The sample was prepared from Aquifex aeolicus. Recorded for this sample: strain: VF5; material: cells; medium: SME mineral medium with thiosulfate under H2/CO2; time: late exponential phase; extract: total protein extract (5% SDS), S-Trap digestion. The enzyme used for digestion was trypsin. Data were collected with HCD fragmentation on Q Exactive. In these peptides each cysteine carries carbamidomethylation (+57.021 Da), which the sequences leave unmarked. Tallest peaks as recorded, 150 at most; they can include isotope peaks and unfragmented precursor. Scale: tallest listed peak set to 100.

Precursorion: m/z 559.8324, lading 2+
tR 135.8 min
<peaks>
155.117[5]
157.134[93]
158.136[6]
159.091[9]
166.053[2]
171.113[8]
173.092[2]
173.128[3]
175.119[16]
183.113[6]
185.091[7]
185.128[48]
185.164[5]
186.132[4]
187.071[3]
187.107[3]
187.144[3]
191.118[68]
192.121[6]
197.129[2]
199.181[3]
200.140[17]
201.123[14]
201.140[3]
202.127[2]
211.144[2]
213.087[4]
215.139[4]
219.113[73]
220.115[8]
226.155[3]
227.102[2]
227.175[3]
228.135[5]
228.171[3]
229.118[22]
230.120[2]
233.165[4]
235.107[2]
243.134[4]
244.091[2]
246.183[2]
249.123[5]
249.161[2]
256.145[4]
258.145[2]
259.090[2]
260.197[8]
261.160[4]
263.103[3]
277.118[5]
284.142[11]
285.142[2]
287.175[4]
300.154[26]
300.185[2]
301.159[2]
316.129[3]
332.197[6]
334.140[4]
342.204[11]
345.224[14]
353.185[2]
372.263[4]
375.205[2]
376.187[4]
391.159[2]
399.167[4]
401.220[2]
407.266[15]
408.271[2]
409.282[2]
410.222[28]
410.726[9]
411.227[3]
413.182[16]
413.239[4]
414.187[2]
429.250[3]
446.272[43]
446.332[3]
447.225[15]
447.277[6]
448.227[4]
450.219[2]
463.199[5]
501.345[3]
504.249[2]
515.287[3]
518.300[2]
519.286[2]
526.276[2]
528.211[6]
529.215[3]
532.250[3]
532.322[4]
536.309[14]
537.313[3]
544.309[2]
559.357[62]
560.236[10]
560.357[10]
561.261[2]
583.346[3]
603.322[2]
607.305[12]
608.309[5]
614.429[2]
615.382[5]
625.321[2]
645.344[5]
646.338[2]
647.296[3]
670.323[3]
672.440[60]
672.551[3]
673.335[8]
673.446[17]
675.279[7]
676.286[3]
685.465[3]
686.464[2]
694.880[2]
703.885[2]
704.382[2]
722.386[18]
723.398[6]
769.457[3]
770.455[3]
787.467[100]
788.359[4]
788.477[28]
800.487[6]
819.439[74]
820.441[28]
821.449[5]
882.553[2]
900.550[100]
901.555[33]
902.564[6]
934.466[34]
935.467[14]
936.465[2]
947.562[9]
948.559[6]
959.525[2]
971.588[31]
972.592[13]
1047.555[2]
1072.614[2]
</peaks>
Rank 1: FALDLLTGIR
Conf.: 99%
Mods: none | Formula: C52H87N13O14 | Error: +0.6 ppm | Matched intensity: 46% | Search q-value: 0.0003 | From protein: Uncharacterized protein aq_2085 (aq_2085, O67858) | Organism: Aquifex aeolicus | Observed mass: 1117.650 Da
Fragment ions:
m/z 787.467: y7
m/z 900.550: y8
m/z 219.113: b2
m/z 191.118: a2
m/z 672.440: y6
m/z 446.272: y4
m/z 901.555: y8 isotope
m/z 971.588: y9
m/z 788.477: y7 isotope
m/z 229.118: int(LD)
m/z 673.446: y6 isotope
m/z 175.119: y1
m/z 447.225: b4
m/z 201.123: int(LD-28)
m/z 345.224: y3
m/z 972.592: y9 isotope
m/z 342.204: int(LDL)
m/z 171.113: int(GI)
m/z 220.115: b2 isotope
m/z 447.277: y4 isotope
m/z 192.121: a2 isotope
m/z 332.197: b3
m/z 902.564: y8 2nd isotope
m/z 413.239: int(ALDL)
m/z 215.139: int(LT)
m/z 448.227: b4 isotope
m/z 199.181: int(LL-28)
m/z 429.250: y4-17
m/z 187.144: int(LT-28)
m/z 769.457: y7-18
m/z 770.455: y7-18 isotope
m/z 227.175: int(LL)
m/z 197.129: int(LT-18)
m/z 230.120: int(LD) isotope
m/z 202.127: int(LD-28) isotope
Likely co-fragmented peptide: ALDPWEFLK, 2+, precursor 559.80. Ions: b2 185.128, y2 260.197, b3 300.154, y3 407.266, y4 536.309, y5 722.386, y6 819.439, y7 934.466, y8 1047.555